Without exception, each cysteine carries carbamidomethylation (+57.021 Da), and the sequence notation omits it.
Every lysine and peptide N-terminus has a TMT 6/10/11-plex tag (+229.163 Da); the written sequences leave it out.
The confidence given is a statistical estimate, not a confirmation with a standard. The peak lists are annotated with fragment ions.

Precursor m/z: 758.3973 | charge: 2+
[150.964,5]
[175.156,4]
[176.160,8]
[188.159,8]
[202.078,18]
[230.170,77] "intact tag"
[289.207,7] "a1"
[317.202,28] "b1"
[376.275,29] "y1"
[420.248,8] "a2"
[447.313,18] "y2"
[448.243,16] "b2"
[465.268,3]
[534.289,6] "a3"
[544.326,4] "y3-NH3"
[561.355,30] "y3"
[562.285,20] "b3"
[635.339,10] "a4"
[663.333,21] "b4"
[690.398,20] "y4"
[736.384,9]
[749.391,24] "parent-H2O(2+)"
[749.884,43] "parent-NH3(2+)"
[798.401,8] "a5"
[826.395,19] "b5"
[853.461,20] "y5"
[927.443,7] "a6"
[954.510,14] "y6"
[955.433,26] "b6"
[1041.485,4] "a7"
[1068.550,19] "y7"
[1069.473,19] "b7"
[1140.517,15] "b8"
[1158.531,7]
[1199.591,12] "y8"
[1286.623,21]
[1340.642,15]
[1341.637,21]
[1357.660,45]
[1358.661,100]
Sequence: SMNTYENAK, 99%
Mods: only the fixed ones | Error: -0.3 ppm | Bonds covered: 8 of 8 | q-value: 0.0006 | Order taken from the database: none

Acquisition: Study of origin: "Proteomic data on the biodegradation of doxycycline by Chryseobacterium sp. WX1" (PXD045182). Organism: Chryseobacterium sp. P567. Conditions of this sample: strain: WX1; material: cells; time: 24 h; medium: doxycycline degradation medium. Cleaved with trypsin. Spectra were recorded on Orbitrap Exploris 480 using HCD fragmentation.